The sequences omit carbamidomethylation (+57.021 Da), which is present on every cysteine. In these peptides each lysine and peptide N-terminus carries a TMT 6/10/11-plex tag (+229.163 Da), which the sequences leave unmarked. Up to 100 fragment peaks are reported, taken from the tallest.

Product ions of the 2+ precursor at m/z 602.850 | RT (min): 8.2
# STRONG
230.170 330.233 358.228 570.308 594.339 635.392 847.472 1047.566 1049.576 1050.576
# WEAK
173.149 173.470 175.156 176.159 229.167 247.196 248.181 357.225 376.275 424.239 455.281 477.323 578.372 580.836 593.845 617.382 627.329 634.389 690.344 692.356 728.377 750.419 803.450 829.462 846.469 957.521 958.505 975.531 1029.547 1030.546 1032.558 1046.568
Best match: QPDGTTK - 99%
Modifications: only the fixed ones | Matched intensity: 71% | Bond coverage: 6 of 6 | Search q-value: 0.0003 | Taxon: Chaetomium thermophilum | Measured neutral mass: 1203.685 Da | Residues whose order the peaks leave open: none
Fragment ions: 376.275 -> y1 | 477.323 -> y2 | 578.372 -> y3 | 635.392 -> y4 | 750.419 -> y5 | 847.472 -> y6 | 424.239 -> y6++ | 358.228 -> b1 | 455.281 -> b2 | 570.308 -> b3 | 627.329 -> b4 | 728.377 -> b5 | 617.382 -> y4-H2O | 829.462 -> y6-H2O | 330.233 -> a1 | 593.845 -> precursor-H2O++ | 594.339 -> precursor-NH3++ | 230.170 -> intact tag

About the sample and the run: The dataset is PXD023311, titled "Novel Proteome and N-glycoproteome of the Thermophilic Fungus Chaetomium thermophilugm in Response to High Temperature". organism=Thermochaetoides thermophila. Conditions of this sample: strain: CGMCC 3.17990; material: mycelium; medium: CCM medium; time: 3 days growth; temperature: 30, 50 and 55 °C mixed in one TMT set; fraction: 13. Protein cleavage by trypsin. Mass spectrometer Q Exactive Plus, fragmentation HCD.